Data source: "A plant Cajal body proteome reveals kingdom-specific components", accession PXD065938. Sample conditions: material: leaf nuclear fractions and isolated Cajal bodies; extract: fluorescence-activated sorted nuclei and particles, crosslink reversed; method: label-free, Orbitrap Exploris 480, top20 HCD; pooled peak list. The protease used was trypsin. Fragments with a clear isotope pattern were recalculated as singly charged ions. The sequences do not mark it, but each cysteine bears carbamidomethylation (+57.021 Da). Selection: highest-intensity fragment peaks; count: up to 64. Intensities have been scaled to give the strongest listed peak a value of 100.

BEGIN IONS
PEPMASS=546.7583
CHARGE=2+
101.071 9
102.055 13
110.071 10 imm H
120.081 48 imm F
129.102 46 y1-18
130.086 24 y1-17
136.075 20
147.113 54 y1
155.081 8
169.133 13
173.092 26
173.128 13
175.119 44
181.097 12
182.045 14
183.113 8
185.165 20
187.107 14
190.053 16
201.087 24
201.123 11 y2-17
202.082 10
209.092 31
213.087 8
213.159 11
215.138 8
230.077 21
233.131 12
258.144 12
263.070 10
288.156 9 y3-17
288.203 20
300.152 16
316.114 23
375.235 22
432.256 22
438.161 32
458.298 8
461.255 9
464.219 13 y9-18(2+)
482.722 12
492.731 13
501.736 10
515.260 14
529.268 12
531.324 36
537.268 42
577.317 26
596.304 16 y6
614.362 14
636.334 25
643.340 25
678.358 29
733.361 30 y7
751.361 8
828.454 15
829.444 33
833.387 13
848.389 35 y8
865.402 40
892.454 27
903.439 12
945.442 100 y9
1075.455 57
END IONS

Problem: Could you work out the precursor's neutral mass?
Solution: 1091.502 Da, calculated as (m/z − 1.00728) × 2.

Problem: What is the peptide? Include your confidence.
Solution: FPDHSFGSAK
How sure: 0.99

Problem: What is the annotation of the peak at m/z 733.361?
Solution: The peak at m/z 733.361 comes from y7, that is, the last 7 residues (HSFGSAK), charge 1+.

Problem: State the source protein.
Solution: KH domain-containing protein At4g18375-like (LOC104238535, A0A1U7XXF7, Nicotiana sylvestris), residues 552 to 561; it is shared, with other genes numbering 2.

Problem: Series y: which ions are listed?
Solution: y1, y6, y7, y8 and y9.

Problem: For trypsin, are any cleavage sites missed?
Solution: None were missed.